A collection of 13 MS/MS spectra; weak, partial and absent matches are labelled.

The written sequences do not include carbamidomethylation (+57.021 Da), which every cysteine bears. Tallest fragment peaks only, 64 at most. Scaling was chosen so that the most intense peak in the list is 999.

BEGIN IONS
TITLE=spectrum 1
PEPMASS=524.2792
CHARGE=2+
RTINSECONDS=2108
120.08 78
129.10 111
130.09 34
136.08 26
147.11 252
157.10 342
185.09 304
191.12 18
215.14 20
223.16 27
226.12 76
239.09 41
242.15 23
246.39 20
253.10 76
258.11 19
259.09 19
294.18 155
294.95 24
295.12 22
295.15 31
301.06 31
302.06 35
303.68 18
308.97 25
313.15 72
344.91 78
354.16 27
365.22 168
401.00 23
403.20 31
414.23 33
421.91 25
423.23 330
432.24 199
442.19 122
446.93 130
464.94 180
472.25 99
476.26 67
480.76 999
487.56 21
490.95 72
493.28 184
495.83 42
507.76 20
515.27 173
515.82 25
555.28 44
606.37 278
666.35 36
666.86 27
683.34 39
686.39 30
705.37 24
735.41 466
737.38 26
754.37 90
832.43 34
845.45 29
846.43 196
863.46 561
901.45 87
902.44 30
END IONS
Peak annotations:
imm F	120.08
y1-H2O	129.10
y1-NH3	130.09
y1	147.11
a2	157.10
b2	185.09
internal PQ	226.12
internal LQ	242.15
internal QE	258.11
y2	294.18
y5(2+)	303.68
b3	313.15
y3	365.22
y7-H2O(2+)	423.23
y7(2+)	432.24
b4	442.19
y8-NH3(2+)	472.25
y4-NH3	476.26
y8(2+)	480.76
y4	493.28
b5	555.28
y5	606.37
b6	683.34
y6	735.41
b7	754.37
y7-H2O	845.45
y7-NH3	846.43
y7	863.46
b8	901.45
Peptide matches:
1) SPQELQAFK (confidence 99%)
Mass error: +4.0 ppm | Backbone bonds with an ion: 8 of 8

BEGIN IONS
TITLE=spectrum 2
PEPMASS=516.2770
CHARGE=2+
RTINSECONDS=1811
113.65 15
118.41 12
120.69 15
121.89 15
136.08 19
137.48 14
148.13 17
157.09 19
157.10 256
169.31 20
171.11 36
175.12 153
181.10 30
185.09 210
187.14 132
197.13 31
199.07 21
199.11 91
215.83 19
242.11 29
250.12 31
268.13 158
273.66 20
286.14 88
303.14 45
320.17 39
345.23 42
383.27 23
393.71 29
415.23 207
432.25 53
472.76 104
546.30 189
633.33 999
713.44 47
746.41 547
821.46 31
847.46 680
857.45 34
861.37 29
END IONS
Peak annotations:
a2	157.10
internal GI	171.11
y1	175.12
internal PT-H2O	181.10
b2	185.09
internal PT	199.11
b3-H2O	268.13
b3	286.14
y3	345.23
y4-NH3	415.23
y4	432.25
y9(2+)	472.76
y5	546.30
y6	633.33
y7	746.41
y8	847.46
b9	857.45
Peptide matches:
1) SPTLSNSGIR (confidence 99%)
Mass error: -1.2 ppm | Backbone bonds with an ion: 8 of 9 | Organism: Homo sapiens

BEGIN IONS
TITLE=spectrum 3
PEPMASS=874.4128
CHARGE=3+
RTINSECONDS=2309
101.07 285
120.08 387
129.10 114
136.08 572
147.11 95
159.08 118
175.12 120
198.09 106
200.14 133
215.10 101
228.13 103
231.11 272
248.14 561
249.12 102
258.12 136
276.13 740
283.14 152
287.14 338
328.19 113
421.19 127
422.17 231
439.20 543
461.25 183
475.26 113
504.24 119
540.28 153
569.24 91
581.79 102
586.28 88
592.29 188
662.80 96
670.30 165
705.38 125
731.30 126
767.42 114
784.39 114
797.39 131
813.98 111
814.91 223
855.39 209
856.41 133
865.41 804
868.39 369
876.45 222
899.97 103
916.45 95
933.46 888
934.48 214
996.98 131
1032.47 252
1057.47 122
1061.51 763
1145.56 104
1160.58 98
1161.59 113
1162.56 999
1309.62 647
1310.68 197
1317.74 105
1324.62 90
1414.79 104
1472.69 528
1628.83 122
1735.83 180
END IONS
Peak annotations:
imm Q	101.07
imm F	120.08
imm Y	136.08
y1	175.12
internal NL-CO	200.14
internal NL	228.13
internal FT-H2O	231.11
internal QF-CO	248.14
internal FT	249.12
internal QF	276.13
internal TQG	287.14
internal QFY	439.20
y4	461.25
y11(2+)	581.79
internal WDRQ	586.28
y5	592.29
y6	705.38
b7-H2O	856.41
y15-H2O(2+)	865.41
p-H2O(3+)	868.39
y8	876.45
y9	933.46
y10	1061.51
y11	1162.56
y12	1309.62
y13	1472.69
Peptide matches:
1) [Acetyl]-VSSTWDRQFYFTQGGNLMSQAR (confidence 90%)
Mass error: +1.4 ppm | Backbone bonds with an ion: 10 of 21 | Organism: Homo sapiens

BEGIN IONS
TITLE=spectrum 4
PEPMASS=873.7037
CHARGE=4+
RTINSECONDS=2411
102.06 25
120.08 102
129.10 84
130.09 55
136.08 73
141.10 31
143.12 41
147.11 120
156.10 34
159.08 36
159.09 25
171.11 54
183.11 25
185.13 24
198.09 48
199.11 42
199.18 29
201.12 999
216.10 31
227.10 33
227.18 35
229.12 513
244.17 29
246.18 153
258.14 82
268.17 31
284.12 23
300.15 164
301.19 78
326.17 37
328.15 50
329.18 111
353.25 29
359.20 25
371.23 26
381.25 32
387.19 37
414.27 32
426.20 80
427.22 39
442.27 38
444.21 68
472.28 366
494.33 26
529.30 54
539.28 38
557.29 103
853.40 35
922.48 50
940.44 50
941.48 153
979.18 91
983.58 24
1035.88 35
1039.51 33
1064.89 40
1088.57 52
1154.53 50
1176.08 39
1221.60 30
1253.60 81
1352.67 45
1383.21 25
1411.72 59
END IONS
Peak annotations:
imm E	102.06
imm Y	136.08
a2	201.12
b2	229.12
b3	300.15
b4	387.19
b5-H2O	426.20
b5	444.21
b6-H2O	539.28
b6	557.29
y23(3+)	922.48
y24(3+)	941.48
y25(3+)	979.18
y27(3+)	1035.88
y28(3+)	1064.89
y29(3+)	1088.57
y20(2+)	1221.60
y23(2+)	1383.21
y24(2+)	1411.72
Peptide matches:
1) DLASGLIGPLLICYKESVDQRGNQIMSDKRN[Deamidated] (confidence 35%)
2) DLASGLIGPLLICYKESVDQRGN[Deamidated]QIMSDKRN (confidence 20%)
3) DLASGLIGPLLICYKESVDQ[Deamidated]RGNQIMSDKRN (confidence 15%)
4) DLASGLIGPLLICYKESVDQRGNQ[Deamidated]IMSDKRN (confidence 15%)
The site of the modification is ambiguous.
Organism: Homo sapiens

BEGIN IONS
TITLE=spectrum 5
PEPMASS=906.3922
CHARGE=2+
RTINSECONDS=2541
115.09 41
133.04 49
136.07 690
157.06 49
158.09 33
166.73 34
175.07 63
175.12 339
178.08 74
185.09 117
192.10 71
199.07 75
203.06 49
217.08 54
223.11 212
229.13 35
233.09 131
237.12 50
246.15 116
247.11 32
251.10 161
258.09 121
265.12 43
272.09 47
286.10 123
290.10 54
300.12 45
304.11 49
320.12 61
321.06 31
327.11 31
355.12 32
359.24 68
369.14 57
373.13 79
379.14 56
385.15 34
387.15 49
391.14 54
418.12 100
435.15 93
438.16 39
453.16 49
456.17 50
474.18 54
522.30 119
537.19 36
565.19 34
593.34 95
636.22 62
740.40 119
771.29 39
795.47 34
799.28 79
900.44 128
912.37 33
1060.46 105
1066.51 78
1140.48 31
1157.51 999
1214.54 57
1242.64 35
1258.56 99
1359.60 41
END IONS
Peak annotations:
imm C(cam)	133.04
imm Y	136.07
internal SS-H2O	157.06
y1-NH3	158.09
internal SS	175.07
y1	175.12
internal DT-H2O	199.07
internal SD	203.06
internal DT	217.08
a2	223.11
y2-NH3	229.13
b2-H2O	233.09
y2	246.15
b2	251.10
internal PC	258.09
internal SSD-H2O	272.09
internal SDT-H2O	286.10
internal SSD	290.10
internal SDT	304.11
b3-H2O	320.12
internal CC	321.06
y3	359.24
internal CFA	379.14
internal SSDT	391.14
internal PCC	418.12
b4-H2O	435.15
b4	453.16
y4	522.30
internal PCCF	565.19
y5	593.34
internal PCCFA	636.22
y6	740.40
internal PCCFAY	799.28
y7	900.44
y8	1060.46
y9-NH3	1140.48
y9	1157.51
y10	1258.56
y11	1359.60
Peptide matches:
1) YSSDTTPCCFAYIAR (confidence 99%)
Mass error: +2.4 ppm | Backbone bonds with an ion: 12 of 14 | Organism: Homo sapiens

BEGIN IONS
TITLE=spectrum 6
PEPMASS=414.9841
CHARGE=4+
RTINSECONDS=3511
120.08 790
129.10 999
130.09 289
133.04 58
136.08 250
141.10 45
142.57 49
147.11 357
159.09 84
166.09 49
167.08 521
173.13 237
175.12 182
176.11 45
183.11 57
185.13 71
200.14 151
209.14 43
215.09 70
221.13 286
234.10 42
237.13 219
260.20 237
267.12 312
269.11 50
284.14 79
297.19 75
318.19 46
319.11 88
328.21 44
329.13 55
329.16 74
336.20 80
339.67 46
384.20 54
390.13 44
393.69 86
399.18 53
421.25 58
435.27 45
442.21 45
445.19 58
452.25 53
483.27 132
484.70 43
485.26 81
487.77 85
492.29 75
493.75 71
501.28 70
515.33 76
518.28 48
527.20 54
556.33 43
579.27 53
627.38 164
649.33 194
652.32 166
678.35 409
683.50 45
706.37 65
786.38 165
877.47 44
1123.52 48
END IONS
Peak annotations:
imm F	120.08
y1-H2O	129.10
y1-NH3	130.09
y1	147.11
a2	221.13
internal PAK	297.19
internal VHV	336.20
y6(2+)	339.67
internal FVH	384.20
internal VHVV	435.27
y4	452.25
b4	485.26
y9(2+)	487.77
y6	678.35
y8	877.47
Peptide matches:
1) TFVHVVPAKPEGTFK (confidence 90%)
Mass error: +2.3 ppm | Backbone bonds with an ion: 6 of 14

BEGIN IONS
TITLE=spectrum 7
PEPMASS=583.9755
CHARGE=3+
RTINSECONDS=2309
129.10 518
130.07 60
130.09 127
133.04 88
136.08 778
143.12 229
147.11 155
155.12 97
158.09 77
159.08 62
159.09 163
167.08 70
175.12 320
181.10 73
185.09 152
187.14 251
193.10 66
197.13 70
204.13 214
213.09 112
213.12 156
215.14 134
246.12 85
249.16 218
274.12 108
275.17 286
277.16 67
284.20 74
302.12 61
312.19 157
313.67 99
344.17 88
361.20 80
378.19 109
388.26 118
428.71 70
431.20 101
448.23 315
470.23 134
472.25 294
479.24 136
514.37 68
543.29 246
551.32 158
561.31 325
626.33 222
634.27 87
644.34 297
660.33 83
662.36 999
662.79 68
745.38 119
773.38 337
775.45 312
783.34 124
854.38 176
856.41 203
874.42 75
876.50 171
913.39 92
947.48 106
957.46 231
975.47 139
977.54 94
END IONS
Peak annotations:
y1-NH3	158.09
imm W	159.09
y1	175.12
internal TI-CO	187.14
internal TI-H2O	197.13
internal TI	215.14
internal SW-CO	246.12
internal SW	274.12
b6-H2O(2+)	313.67
y2-NH3	344.17
y2	361.20
b7-H2O(2+)	378.19
b8-H2O(2+)	428.71
y3-NH3	431.20
y3	448.23
b4	472.25
b9-H2O(2+)	479.24
b5	543.29
y4	561.31
b6-H2O	626.33
b6	644.34
y5	662.36
a7	745.38
b7	773.38
y6	775.45
b8-H2O	856.41
b8	874.42
y7	876.50
a9	947.48
b9-H2O	957.46
b9	975.47
y8	977.54
Peptide matches:
1) RVTDATETTITISWR (confidence 99%)
Mass error: -0.6 ppm | Backbone bonds with an ion: 11 of 14 | Organism: Homo sapiens

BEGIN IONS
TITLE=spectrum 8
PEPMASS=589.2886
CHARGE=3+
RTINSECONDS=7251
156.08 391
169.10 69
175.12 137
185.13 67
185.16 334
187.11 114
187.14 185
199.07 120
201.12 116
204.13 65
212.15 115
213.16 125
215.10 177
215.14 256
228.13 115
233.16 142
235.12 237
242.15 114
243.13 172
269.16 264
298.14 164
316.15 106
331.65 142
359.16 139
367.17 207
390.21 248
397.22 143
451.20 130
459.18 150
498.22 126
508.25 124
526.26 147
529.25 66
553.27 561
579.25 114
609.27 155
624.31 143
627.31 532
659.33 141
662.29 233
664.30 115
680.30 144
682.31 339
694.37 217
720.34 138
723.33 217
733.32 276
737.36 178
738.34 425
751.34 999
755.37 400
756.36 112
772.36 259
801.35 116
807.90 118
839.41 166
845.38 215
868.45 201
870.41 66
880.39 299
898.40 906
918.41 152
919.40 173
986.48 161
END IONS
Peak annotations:
y1	156.08
b2	235.12
internal IQ	242.15
y2	269.16
b7-H2O(2+)	331.65
internal QTQ[Deamidated]	359.16
b8-H2O(2+)	367.17
y3	397.22
b4	451.20
y4-H2O	508.25
y4	526.26
b6	579.25
y5	627.31
b7-H2O	662.29
b7	680.30
b8-H2O	733.32
y6-H2O	737.36
y6-NH3	738.34
b8	751.34
y6	755.37
y7	868.45
a9	870.41
b9-H2O	880.39
b9	898.40
Peptide matches:
1) PHSEAGTAFIQTQ[Deamidated]QLH (confidence 85%)
2) PHSEAGTAFIQTQQ[Deamidated]LH (confidence 10%)
The site of the modification is ambiguous.
Mass error: +0.5 ppm | Backbone bonds with an ion: 12 of 15 | Organism: Homo sapiens

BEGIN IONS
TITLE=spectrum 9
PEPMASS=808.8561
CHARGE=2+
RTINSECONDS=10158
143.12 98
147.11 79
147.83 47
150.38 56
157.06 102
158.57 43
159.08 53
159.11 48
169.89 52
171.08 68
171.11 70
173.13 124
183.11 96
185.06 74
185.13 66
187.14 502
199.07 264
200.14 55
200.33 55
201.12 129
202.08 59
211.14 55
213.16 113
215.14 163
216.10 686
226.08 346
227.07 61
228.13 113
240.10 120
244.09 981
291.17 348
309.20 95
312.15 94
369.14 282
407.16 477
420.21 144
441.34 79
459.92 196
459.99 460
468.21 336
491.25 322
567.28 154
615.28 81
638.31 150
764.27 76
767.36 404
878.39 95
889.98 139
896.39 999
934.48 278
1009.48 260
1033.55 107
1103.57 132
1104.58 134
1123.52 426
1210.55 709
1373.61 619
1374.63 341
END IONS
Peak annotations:
y1	147.11
internal NI-CO	200.14
internal SN	202.08
a2	216.10
b2-H2O	226.08
b2-NH3	227.07
internal NI	228.13
b2	244.09
y3	291.17
b3	407.16
y4	420.21
y5	491.25
y6	638.31
y7	767.36
y8-H2O	878.39
y8	896.39
y9	1009.48
y10	1123.52
y11	1210.55
y12	1373.61
Peptide matches:
1) NEYSNIEEFAEGSK (confidence 99%)
Mass error: -1.6 ppm | Backbone bonds with an ion: 11 of 13 | Organism: Homo sapiens

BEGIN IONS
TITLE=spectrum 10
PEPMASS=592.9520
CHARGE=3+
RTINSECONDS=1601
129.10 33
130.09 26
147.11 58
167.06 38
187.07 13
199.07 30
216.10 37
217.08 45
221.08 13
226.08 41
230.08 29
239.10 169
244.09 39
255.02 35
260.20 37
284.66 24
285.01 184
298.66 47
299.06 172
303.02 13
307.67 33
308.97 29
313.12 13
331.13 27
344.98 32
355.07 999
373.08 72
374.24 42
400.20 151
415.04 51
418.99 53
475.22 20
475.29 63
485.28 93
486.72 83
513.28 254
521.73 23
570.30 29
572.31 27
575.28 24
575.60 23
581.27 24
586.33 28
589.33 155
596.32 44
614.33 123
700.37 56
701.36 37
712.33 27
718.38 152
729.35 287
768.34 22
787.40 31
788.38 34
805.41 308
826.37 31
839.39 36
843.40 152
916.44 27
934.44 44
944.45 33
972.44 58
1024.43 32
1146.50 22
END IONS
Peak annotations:
a1	129.10
y1-NH3	130.09
y1	147.11
y2	260.20
internal TDN-H2O	313.12
internal TDN	331.13
y3	374.24
y4	475.29
y5-NH3	572.31
y5	589.33
y6-H2O	700.37
y6-NH3	701.36
y6	718.38
y7-H2O	787.40
y7-NH3	788.38
y7	805.41
y8-H2O	916.44
y8	934.44
b8	972.44
y10-NH3	1146.50
Peptide matches:
1) [Carbamyl]-LENLTDNESENTNLK (confidence 90%)
Mass error: +9.5 ppm | Backbone bonds with an ion: 8 of 14 | Organism: Homo sapiens

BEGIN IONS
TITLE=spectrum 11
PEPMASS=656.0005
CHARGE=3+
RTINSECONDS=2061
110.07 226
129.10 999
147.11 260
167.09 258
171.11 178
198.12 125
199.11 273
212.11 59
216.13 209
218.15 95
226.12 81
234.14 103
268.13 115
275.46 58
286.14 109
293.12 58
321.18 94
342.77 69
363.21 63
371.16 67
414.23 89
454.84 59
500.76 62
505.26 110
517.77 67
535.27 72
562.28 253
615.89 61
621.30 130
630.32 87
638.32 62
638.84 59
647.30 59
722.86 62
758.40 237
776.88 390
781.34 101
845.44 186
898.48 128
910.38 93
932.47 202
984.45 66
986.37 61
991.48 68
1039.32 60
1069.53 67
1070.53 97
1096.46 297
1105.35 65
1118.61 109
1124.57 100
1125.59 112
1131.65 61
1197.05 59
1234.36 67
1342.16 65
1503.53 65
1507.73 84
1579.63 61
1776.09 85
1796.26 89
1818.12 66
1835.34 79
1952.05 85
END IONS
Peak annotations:
imm H	110.07
y1-H2O	129.10
y1	147.11
a2	171.11
b2	199.11
y2-H2O	216.13
y2	234.14
b3-H2O	268.13
b3	286.14
y3	321.18
internal PEGS	371.16
b4	414.23
y5	505.26
b10(2+)	517.77
y11(2+)	535.27
y6	562.28
internal PEGSLH	621.30
b15-NH3(2+)	722.86
y8	758.40
y16(2+)	776.88
y9	845.44
y10	932.47
y11	1069.53
Peptide matches:
1) PTSKPEGSLHSSPVGPSSSK (confidence 99%)
Mass error: -0.3 ppm | Backbone bonds with an ion: 12 of 19 | Organism: Homo sapiens

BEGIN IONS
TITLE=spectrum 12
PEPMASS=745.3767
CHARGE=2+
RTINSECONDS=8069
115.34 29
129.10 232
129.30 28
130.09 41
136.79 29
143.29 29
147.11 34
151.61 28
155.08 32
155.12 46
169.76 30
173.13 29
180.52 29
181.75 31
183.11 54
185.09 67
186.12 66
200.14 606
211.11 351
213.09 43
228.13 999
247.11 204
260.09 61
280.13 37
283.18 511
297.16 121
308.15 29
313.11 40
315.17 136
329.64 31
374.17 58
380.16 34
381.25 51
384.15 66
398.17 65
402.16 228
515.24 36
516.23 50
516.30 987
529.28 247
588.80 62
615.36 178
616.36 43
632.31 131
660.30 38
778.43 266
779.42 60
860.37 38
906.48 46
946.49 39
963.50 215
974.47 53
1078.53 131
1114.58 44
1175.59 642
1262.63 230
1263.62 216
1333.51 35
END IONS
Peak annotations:
internal SP	185.09
a2	200.14
b2-NH3	211.11
internal PD	213.09
b2	228.13
b3-H2O	297.16
b3	315.17
internal PDGQ	398.17
y4	516.30
y5	615.36
internal PDGQYV	660.30
y6	778.43
y7	906.48
y8-NH3	946.49
y8	963.50
b9	974.47
y9	1078.53
y10	1175.59
y11	1262.63
Peptide matches:
1) NLSPDGQYVPRIM (confidence 99%)
Mass error: -0.4 ppm | Backbone bonds with an ion: 8 of 12 | Organism: Homo sapiens

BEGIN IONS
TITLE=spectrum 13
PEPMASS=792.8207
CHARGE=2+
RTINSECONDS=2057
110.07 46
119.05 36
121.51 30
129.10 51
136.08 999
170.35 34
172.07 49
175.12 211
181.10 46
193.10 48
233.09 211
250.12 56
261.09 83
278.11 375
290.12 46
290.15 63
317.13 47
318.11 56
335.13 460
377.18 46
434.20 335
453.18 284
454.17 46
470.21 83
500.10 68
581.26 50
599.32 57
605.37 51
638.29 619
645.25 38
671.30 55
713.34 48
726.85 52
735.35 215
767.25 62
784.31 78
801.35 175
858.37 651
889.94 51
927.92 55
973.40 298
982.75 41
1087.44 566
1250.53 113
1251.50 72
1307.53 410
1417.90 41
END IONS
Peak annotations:
imm Y	136.08
internal NG	172.07
y1	175.12
a2	250.12
b2-NH3	261.09
b2	278.11
y2	290.15
b3-H2O	317.13
b3-NH3	318.11
b3	335.13
y3	377.18
y4	434.20
y5	581.26
y6	638.29
b7-NH3	767.25
p-NH3(2+)	784.31
y7	801.35
y8	858.37
y9	973.40
y10	1087.44
y12	1307.53
Peptide matches:
1) YNGYNDGYGFGSDR (confidence 99%)
Mass error: -0.5 ppm | Backbone bonds with an ion: 12 of 13 | Organism: Homo sapiens

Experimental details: The analysed material came from Homo sapiens. Method used for fragmentation: HCD.